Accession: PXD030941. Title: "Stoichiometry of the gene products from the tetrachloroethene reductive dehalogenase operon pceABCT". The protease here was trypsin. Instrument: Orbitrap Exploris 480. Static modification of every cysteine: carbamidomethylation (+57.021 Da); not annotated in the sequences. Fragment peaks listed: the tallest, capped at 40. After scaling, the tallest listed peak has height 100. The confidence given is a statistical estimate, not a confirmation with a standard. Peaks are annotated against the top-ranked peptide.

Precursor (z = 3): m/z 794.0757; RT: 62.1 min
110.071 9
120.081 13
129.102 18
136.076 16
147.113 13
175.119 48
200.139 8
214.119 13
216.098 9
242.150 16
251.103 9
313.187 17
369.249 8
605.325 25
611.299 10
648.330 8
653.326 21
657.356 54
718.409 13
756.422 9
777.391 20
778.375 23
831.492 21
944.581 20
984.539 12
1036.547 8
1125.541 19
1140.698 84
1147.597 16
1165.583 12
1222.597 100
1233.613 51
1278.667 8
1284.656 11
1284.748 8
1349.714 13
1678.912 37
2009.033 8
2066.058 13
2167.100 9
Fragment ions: 147.113 y1, 657.356 y6, 756.422 y7, 984.539 y9, 1147.597 y10, 1284.656 y11, 1678.912 y15, 2009.033 y18, 2066.058 y19, 2167.100 y20, 214.119 b2, 1233.613 b12, 129.102 y1-H2O, 110.071 immonium H, 136.076 immonium Y
Top candidate: VNTGDNTPAIIHYDIVPGDQLK
Probability correct: 0.90
PTMs: none; Molecular formula: C105H166N28O35; Mass error: -0.7 ppm; Bond coverage: 10 of 21; Neutral mass: 2379.205 Da; Order taken from the database: V1-N2, D5-T7, P8-I11, D14-I15, P17-L21